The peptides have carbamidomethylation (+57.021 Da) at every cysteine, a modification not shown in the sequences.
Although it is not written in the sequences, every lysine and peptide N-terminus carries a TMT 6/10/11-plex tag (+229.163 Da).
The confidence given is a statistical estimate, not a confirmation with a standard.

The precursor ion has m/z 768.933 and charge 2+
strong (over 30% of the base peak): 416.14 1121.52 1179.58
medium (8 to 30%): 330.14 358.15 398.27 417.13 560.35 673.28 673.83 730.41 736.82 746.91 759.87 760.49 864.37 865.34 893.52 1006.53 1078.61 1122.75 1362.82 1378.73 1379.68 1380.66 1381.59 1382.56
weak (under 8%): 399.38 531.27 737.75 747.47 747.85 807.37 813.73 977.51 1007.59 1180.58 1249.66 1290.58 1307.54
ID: QTTLGYIDQLR (99%)
Modified residues: only the fixed ones
Molecular formula: C65[13C]4H114N17[15N]O21
Calculated mass: 1535.8510 Da
Intensity explained: 70%
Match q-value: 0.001
Observed mass: 1535.851 Da
Order not shown by the fragments: none
Peak labels: 330.14 = a1, 358.15 = b1, 398.27 = y3-H2O, 416.14 = y3, 417.13 = y3 13C, 531.27 = y4, 560.35 = b3, 673.28 = b4, 730.41 = b5, 759.87 = precursor-H2O²⁺, 807.37 = y6, 864.37 = y7, 865.34 = y7 13C, 893.52 = b6, 977.51 = y8, 1006.53 = b7, 1007.59 = b7 13C, 1078.61 = y9, 1121.52 = b8, 1179.58 = y10, 1180.58 = y10 13C, 1249.66 = b9, 1362.82 = b10

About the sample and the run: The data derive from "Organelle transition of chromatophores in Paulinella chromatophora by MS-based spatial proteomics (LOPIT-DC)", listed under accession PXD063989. The sample was sourced from Paulinella chromatophora. Sample details: material: cells; channels: 10 differential centrifugation fractions plus whole cell lysate. The digesting enzyme was trypsin. Spectra were acquired by CID fragmentation; the instrument was Orbitrap Fusion Lumos. Fragment m/z values are accurate only to about 0.5.